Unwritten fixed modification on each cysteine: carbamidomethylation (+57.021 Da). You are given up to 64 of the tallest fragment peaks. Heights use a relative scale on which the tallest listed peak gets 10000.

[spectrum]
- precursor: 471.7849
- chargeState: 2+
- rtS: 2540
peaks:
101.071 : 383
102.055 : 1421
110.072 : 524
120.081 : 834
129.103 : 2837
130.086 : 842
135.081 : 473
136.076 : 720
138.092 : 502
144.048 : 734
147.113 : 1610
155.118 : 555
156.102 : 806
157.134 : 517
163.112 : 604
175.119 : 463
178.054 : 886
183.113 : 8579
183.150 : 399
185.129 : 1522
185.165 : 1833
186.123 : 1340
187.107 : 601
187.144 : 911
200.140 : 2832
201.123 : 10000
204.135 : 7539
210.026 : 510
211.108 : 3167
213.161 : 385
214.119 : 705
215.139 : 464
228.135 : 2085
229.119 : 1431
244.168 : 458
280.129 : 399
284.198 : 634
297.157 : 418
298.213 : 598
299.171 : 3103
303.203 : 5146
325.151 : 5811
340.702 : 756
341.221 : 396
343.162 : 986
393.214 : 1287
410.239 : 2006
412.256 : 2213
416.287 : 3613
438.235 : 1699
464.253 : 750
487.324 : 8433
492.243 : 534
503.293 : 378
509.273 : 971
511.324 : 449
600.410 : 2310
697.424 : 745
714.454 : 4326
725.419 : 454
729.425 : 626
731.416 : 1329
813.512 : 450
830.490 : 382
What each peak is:
y1 +K 147.113
y2 +G 204.135
y3 +V 303.203
y4 +L 416.287
y5 +A 487.324
y5²⁺ 244.168
y6 +I 600.410
y7 +N 714.454
b2 +EV 229.119
b3 +N 343.162
y1-H2O 129.103
y1-NH3 130.086
y2-H2O 186.123
y2-NH3 187.107
y7-NH3 697.424
b2-H2O 211.108
b3-H2O 325.151
b4-H2O 438.235
b5-H2O 509.273
a1 102.055
a2 201.123
internal IA-CO 157.134
internal IA 185.129
internal LV-CO 185.165
internal NI-CO 200.140
internal LV 213.161
internal VN 214.119
internal NI 228.135
internal ALV 284.198
internal IAL 298.213
internal NIA 299.171
internal ALVG 341.221
internal NIAL 412.256
First choice: EVNIALVGK (confidence 0.99)
Modifications: none; Calculated monoisotopic mass: 941.5546 Da; Mass error: +0.7 ppm; Matched intensity: 74%; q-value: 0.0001; Observed mass: 941.555 Da; Order not shown by the fragments: E1-V2

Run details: Digestion enzyme: trypsin. Acquisition: HCD on Q Exactive.